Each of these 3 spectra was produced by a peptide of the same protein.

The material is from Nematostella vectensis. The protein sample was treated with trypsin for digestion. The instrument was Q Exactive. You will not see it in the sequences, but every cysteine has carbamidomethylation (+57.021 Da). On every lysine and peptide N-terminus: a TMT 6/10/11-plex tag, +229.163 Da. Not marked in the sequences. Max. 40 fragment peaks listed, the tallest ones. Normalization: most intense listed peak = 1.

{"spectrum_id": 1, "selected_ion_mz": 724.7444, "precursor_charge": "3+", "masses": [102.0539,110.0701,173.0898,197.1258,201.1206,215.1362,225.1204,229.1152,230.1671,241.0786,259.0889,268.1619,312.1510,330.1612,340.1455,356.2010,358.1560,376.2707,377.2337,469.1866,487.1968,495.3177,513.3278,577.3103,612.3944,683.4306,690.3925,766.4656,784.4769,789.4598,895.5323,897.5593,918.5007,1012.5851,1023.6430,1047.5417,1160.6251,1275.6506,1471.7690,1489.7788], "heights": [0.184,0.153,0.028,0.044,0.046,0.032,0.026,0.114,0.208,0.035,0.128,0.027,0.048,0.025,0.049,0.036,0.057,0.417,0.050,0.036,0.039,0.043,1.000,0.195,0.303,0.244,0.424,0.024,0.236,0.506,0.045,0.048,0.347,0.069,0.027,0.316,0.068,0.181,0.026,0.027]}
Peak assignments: y2 at 513.33; b5 at 789.46; b4 at 690.39; y1 at 376.27; b6 at 918.50; b7 at 1047.54; y3 at 612.39; y4 at 683.43; y5 at 784.48; tag ion at 230.17; b3 at 577.31; Imm-E at 102.05; b9 at 1275.65; Imm-H at 110.07; int(EE) at 259.09; int(VE) at 229.12; y7 at 1012.59; b8 at 1160.63; int(VEE) at 358.16; b1 at 377.23; int(VEE-H2O) at 340.15; int(DLT-H2O) at 312.15; y6 at 897.56; int(VE-CO) at 201.12; int(LT-H2O) at 197.13; y2-H2O at 495.32; int(EELD) at 487.20; int(EE-H2O) at 241.08; int(LT) at 215.14; int(TA) at 173.09; b11 at 1489.78; b11-H2O at 1471.77; int(DLT) at 330.16; y5-H2O at 766.47
Top hit: FAELVEELDLTAVHK (99%)

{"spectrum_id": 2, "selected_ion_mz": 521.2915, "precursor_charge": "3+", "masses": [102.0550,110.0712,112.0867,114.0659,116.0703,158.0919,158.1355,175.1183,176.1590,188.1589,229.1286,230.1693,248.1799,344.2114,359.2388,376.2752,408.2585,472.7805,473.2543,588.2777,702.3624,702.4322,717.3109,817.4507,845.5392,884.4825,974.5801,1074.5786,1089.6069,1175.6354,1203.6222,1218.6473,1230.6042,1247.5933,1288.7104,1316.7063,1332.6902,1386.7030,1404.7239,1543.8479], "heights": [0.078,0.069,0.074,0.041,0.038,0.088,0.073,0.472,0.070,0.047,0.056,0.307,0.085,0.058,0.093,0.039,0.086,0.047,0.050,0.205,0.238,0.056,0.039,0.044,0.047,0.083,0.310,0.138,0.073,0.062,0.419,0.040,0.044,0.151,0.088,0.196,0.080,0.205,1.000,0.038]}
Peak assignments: y1 at 175.12; b6 at 1203.62; y6 at 974.58; tag ion at 230.17; b3 at 588.28; b7 at 1316.71; b5 at 1074.58; y3 at 359.24; y1-NH3 at 158.09; a7 at 1288.71; Imm-E at 102.06; Imm-R-NH3 at 112.09; y7 at 1089.61; b1 at 344.21; y2-NH3 at 229.13; b2 at 473.25; y5 at 845.54; y8 at 1218.65
Top hit: NEDEKELAR (99%)

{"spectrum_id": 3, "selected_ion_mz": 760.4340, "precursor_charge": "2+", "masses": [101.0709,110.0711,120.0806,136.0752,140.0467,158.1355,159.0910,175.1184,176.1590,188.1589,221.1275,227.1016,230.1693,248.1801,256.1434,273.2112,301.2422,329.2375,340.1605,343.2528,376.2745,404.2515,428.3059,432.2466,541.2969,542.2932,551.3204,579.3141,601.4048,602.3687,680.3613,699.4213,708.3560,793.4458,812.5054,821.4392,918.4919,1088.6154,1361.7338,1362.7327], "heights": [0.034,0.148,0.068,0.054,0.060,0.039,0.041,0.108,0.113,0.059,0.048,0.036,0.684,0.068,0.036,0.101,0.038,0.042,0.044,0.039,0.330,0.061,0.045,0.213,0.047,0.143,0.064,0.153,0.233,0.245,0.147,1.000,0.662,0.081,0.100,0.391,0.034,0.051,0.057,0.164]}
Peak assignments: y4 at 699.42; tag ion at 230.17; b4 at 708.36; b5 at 821.44; y1 at 376.27; y3 at 602.37; b2 at 432.25; b3 at 579.31; a4 at 680.36; a1 at 273.21; y5 at 812.51; a5 at 793.45; Imm-F at 120.08; a3 at 551.32; a2 at 404.25; y7 at 1088.62; int(PE) at 227.10; b6 at 918.49
Top hit: AMFELPPEK (99%)

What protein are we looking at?
Uncharacterized protein (NEMVEDRAFT_v1g247373, A7STU3).

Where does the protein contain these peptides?
FAELVEELDLTAVHK (50-64), AMFELPPEK (66-74), NEDEKELAR (352-360).

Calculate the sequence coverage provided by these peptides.
The sequence coverage is 33 of 1164 residues, equal to 3%.